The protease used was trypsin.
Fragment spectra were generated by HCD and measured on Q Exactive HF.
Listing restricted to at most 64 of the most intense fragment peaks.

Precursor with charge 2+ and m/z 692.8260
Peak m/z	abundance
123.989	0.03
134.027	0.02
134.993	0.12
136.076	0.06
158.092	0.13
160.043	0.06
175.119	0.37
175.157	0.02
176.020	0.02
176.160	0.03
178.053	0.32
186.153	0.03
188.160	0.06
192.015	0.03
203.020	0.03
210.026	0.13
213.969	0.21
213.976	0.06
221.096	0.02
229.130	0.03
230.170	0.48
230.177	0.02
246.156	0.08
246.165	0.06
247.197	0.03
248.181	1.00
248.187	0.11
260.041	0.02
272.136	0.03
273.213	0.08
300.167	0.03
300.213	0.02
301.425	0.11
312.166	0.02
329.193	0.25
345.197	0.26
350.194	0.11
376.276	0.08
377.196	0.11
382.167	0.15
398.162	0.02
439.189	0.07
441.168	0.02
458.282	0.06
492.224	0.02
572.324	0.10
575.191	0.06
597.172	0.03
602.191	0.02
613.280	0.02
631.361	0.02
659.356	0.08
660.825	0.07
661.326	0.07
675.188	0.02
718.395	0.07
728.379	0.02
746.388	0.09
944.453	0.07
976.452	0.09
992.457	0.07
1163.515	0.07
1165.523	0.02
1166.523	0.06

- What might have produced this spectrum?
  [+229.1629]-DLNSSM[+15.9949]DMAR (confidence 98%)

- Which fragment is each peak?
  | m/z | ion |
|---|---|
| 158.092 | y1-NH3 |
| 175.119 | y1 |
| 229.130 | y2-NH3 |
| 230.170 | whole tag |
| 246.156 | y2 |
| 345.197 | b1 |
| 377.196 | y3 |
| 398.162 | y7-H2O²⁺ |
| 458.282 | b2 |
| 492.224 | y4 |
| 572.324 | b3 |
| 631.361 | a4 |
| 659.356 | b4 |
| 660.825 | prec-CH4SO²⁺ |
| 661.326 | prec-CH4SO²⁺ isotope |
| 718.395 | a5 |
| 728.379 | b5-H2O |
| 746.388 | b5 |
| 944.453 | b7-CH4SO |
| 976.452 | y9-CH4SO |

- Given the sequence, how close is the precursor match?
  Calc. m/z 692.8235, error +3.5 ppm.

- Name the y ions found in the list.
  y1, y2, y3 and y4.

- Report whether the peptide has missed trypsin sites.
  No site was missed.